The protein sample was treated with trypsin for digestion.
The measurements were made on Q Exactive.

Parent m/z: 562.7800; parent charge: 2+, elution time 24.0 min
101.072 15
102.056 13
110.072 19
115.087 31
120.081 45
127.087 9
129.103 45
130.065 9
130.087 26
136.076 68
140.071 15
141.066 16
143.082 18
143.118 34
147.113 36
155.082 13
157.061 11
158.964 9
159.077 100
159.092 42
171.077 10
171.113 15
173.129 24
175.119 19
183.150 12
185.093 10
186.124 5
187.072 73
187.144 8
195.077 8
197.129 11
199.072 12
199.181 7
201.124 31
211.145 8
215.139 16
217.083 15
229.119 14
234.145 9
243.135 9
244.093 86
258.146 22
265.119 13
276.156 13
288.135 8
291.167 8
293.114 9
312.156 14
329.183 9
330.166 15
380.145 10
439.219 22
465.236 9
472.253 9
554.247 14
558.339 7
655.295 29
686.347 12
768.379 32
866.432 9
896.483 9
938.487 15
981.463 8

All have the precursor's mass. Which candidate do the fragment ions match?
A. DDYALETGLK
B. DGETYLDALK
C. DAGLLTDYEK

Choose C, DAGLLTDYEK.

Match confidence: 99%
Fragment annotation: y1 at 147.113, y2 at 276.156, y3 at 439.219, y4 at 554.247, y5 at 655.295, y6 at 768.379, y8 at 938.487, b2 at 187.072, b3 at 244.093, y1-18 at 129.103, y1-17 at 130.087, y2-18 at 258.146, a2 at 159.077, int(GL-28) at 143.118, int(GL) at 171.113, int(LT-28) at 187.144, int(LT-18) at 197.129, int(TD-18) at 199.072, int(LT) at 215.139, int(TD) at 217.083, int(YE-28) at 265.119, int(YE) at 293.114, int(LTD-18) at 312.156, int(LTD) at 330.166, int(TDY) at 380.145, imm E at 102.056, imm Y at 136.076